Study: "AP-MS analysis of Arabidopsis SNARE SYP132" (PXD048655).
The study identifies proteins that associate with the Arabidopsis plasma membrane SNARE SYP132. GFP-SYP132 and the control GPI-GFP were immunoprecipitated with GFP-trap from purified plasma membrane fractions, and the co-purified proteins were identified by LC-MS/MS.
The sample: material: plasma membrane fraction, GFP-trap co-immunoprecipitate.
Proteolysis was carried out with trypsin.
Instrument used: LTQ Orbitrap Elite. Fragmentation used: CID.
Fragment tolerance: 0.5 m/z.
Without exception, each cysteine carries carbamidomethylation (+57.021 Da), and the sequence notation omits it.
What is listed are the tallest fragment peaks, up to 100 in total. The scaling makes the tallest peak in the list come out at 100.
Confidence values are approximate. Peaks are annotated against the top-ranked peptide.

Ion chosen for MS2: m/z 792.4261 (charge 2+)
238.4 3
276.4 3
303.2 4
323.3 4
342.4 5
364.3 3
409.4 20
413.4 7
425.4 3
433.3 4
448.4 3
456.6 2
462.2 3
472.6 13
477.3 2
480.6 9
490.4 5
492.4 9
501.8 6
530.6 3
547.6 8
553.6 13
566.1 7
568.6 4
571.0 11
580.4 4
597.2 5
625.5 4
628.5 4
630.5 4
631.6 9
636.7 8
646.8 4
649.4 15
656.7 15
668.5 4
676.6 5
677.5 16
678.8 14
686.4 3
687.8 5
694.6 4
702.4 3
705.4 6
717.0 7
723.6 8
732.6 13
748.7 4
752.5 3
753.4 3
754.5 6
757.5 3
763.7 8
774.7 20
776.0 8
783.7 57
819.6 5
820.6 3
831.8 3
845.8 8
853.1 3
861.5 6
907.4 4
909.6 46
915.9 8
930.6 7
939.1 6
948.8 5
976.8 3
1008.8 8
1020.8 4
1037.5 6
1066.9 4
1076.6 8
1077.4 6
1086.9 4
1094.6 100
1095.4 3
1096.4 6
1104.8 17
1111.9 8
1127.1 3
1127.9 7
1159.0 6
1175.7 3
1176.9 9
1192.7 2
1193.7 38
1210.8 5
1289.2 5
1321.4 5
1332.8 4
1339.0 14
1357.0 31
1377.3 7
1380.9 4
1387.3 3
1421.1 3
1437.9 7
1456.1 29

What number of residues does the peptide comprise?
A total of 15 residues.

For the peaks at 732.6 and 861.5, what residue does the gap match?
The residue mass of glutamate (E) is 129.0, which matches the gap of 128.9.

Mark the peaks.
409.4 -> y3, 472.6 -> b4-H2O, 480.6 -> y4, 530.6 -> b5-NH3, 547.6 -> b5, 636.7 -> y6, 723.6 -> y7, 732.6 -> b7, 783.7 -> parent-H2O++, 861.5 -> b8, 909.6 -> y9, 930.6 -> b9-H2O, 948.8 -> b9, 1086.9 -> b11-H2O, 1094.6 -> y11, 1104.8 -> b11, 1193.7 -> y12, 1339.0 -> b13, 1357.0 -> y13, 1456.1 -> y14

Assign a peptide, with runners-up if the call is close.
KVYVGQGESGVAYVK
Match probability: 99%